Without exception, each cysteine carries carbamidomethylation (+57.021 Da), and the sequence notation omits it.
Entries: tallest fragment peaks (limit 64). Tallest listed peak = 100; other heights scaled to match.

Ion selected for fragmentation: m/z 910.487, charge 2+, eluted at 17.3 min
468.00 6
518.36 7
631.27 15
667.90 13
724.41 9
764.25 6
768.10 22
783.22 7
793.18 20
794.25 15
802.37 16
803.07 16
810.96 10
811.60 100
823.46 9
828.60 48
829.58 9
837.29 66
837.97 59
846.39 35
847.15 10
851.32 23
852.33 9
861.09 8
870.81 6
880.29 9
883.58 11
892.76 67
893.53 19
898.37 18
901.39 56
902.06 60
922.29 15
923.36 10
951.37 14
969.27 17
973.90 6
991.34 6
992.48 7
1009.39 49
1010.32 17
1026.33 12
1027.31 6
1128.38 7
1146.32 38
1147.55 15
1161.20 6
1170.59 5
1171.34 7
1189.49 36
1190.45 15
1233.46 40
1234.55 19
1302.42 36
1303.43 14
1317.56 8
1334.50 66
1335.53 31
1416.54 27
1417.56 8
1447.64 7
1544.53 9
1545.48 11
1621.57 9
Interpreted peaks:
b5-H2O: 468.00
y4: 518.36
y5: 631.27
y12²⁺: 667.90
y13²⁺: 724.41
y14²⁺: 768.10
a8: 783.22
b8-H2O: 793.18
y15-H2O²⁺: 802.37
y15²⁺: 811.60
b16²⁺: 837.29
y7: 851.32
y7 isotope: 852.33
y16²⁺: 861.09
b9-H2O: 880.29
b9: 898.37
precursor-H2O²⁺: 901.39
y8: 922.29
y8 isotope: 923.36
b10-H2O: 951.37
b10: 969.27
y9-H2O: 991.34
y9-NH3: 992.48
y9: 1009.39
y9 isotope: 1010.32
b11: 1026.33
b11 isotope: 1027.31
y10-H2O: 1128.38
y10: 1146.32
b12-H2O: 1171.34
b12: 1189.49
b12 isotope: 1190.45
y11: 1233.46
y11 isotope: 1234.55
b13: 1302.42
b13 isotope: 1303.43
y12-NH3: 1317.56
y12: 1334.50
y12 isotope: 1335.53
b14: 1416.54
b14 isotope: 1417.56
y13: 1447.64
b15: 1544.53
b15 isotope: 1545.48
y15: 1621.57
Peptide candidates:
* VVSSITSHSAGYLNKEK 99%
PTMs: none
Calculated mass: 1818.9476 Da
Share of listed intensity explained: 70%
Cleavages seen: 16 of 16
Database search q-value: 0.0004
Source protein: Formate acetyltransferase (C8U37_10827, A0A2T5IKY9)
Observed mass: 1818.959 Da
Order not shown by the fragments: none

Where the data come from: The sample is from Trichococcus patagoniensis. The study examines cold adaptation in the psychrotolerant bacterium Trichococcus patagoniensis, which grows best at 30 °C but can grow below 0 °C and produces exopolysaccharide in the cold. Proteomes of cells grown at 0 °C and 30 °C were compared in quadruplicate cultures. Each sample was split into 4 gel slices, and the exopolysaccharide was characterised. Recorded for this sample: strain: DSM 18806T; material: cells; treatment: growth at 0 °C; extract: French press lysate, in-gel tryptic digest; fraction: gel slice b. The digesting enzyme was trypsin. Mass spectrometer LTQ Orbitrap, fragmentation CID. Expect fragment mass errors of up to 0.5 m/z.